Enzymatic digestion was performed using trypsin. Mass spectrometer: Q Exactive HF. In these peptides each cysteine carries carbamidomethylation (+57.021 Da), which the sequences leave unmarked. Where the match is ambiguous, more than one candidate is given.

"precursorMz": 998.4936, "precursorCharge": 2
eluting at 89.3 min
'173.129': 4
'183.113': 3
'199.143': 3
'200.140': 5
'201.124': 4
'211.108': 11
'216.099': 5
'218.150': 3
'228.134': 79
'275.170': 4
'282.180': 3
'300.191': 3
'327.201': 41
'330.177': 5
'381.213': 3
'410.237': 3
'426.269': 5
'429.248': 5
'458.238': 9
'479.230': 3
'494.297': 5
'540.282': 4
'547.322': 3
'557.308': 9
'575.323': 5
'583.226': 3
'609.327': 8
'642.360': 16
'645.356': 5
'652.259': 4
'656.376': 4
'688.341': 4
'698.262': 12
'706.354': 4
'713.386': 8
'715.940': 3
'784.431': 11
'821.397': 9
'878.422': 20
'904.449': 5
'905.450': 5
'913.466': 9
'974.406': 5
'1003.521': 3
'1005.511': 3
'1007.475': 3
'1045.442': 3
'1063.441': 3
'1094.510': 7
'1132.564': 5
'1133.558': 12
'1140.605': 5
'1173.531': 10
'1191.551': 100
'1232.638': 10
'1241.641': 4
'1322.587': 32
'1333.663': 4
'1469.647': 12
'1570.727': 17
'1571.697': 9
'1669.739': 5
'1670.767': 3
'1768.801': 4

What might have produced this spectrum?
VQVVTFMPSEGPDDLYAK
Certainty: 0.99
Not ruled out: none close

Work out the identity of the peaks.
1191.551 [y11], 228.134 [b2], 327.201 [b3], 1322.587 [y12], 878.422 [y8], 1570.727 [y14], 1469.647 [y13], 211.108 [b2-NH3], 1173.531 [y11-H2O], 821.397 [y7], 609.327 [y5], 1094.510 [y10], 426.269 [b4], 200.140 [a2], 494.297 [y4], 201.124 [y2-NH3], 706.354 [y6-H2O], 656.376 [b6-H2O], 282.180 [int VVT-H2O], 381.213 [y3], 300.191 [int VVT], 1007.475 [y9], 199.143 [int VV], 479.230 [int VTFM], 218.150 [y2]
Likely interfering peptide: SENTDDTVEVMQAALDGAK, 2+, precursor 997.46. Ions: 275.170 [y3], 645.356 [y7], 904.449 [y9], 1003.521 [y10], 1132.564 [y11]